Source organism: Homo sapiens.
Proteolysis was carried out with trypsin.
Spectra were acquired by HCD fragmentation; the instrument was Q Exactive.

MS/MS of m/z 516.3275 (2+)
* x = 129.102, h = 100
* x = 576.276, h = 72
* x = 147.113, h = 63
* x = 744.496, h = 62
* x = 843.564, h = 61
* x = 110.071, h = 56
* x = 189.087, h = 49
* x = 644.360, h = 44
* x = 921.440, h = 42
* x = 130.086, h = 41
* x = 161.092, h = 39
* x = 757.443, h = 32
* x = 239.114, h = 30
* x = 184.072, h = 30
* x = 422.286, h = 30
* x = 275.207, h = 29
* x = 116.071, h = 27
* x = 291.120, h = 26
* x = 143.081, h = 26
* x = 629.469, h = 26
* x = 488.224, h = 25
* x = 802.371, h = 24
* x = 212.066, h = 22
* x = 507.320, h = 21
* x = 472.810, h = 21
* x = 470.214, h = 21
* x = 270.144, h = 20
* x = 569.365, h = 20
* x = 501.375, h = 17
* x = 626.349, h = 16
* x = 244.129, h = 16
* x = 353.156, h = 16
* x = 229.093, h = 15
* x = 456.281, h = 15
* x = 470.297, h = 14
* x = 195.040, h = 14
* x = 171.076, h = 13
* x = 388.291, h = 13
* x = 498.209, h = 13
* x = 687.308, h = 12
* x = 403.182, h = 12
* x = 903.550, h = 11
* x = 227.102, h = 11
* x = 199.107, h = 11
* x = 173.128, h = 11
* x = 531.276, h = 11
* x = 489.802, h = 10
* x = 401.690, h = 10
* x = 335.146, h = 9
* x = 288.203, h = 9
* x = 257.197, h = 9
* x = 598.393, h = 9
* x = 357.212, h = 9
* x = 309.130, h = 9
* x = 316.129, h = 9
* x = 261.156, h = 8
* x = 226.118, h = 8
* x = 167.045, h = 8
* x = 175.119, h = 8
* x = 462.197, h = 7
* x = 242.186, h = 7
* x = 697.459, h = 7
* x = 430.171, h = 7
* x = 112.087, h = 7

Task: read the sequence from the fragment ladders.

Converting the precursor at m/z 516.3275 (2+) to neutral mass gives 1030.640 Da.

Starting from water plus a proton (19.018), the y series reads from the C-terminus:
y1 147.113: +128.095 = K
y2 275.207: +128.094 = K
y3 388.291: +113.084 = L/I
y4 501.375: +113.084 = L/I
y5 629.469: +128.094 = K
y6 744.496: +115.027 = D
y7 843.564: +99.068 = V
Step from the last y ion to MH+: 188.08 = maybe S + T; order not shown

b ions, from the N-terminus, starting at a proton (1.007):
b2 189.087: +188.080 = maybe G + M, or S + T; order not shown
b4 403.182: +214.095 = maybe D + V; order not shown
b5 531.276: +128.094 = K
b6 644.360: +113.084 = L/I
b7 757.443: +113.083 = L/I
Interval from the last b ion to the full peptide (MH+ less H2O): 256.19 = maybe K + K

What the steps support is [gap 188.080]VDKLLKK; they leave the rest open. L = Leu or Ile.

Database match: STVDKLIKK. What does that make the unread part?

ST weighs 188.080, for the gap of 188.080.
Calculated mass 1030.639 Da; observed 1030.640 Da.

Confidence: 99%
Interpreted peaks:
- 129.10: y1-H2O
- 130.09: y1-NH3
- 147.11: y1
- 161.09: a2
- 171.08: b2-H2O
- 189.09: b2
- 242.19: internal KL
- 244.13: internal DK
- 257.20: y2-H2O
- 270.14: b3-H2O
- 275.21: y2
- 357.21: internal DKL
- 388.29: y3
- 403.18: b4
- 422.29: y7²⁺
- 456.28: internal VDKL
- 470.30: internal DKLI
- 472.81: y8²⁺
- 501.38: y4
- 507.32: p-H2O²⁺
- 531.28: b5
- 626.35: b6-H2O
- 629.47: y5
- 644.36: b6
- 744.50: y6
- 757.44: b7
- 843.56: y7